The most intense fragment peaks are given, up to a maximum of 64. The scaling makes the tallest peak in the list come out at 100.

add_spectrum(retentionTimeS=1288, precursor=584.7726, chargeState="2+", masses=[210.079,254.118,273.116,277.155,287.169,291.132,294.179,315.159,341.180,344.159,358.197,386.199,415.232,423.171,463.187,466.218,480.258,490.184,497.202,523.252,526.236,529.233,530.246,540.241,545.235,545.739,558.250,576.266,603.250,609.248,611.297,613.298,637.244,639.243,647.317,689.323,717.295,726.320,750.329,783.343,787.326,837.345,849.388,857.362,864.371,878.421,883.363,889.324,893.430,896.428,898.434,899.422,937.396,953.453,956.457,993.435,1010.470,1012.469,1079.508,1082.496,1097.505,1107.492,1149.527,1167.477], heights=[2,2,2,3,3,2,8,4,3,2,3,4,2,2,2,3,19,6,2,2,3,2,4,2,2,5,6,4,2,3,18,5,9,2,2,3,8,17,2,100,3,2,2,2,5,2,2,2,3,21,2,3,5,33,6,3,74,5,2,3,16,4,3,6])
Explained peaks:
294.179  y2 +FK
480.258  y3 +W
611.297  y4 +M
726.320  y5 +D
783.343  y6 +G
896.428  y7 +L
953.453  y8 +G
1010.470  y9 +G
1097.505  y10 +S
273.116  b4
386.199  b5 +L
558.250  b7 +GD
277.155  y2-NH3
878.421  y7-H2O
993.435  y9-NH3
1079.508  y10-H2O
540.241  b7-H2O
857.362  b9-H2O
576.266  prec-NH3^2
Peptide: ASGGLGDMWFK
Conf.: high
Modifications: none
Calculated mass: 1167.5383 Da
Bonds covered: 9 of 10
Organism: Caulobacter vibrioides
Order taken from the database: F10-K11

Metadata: Proteins were subjected to digestion with trypsin. Tandem mass spectra were obtained on timsTOF Pro.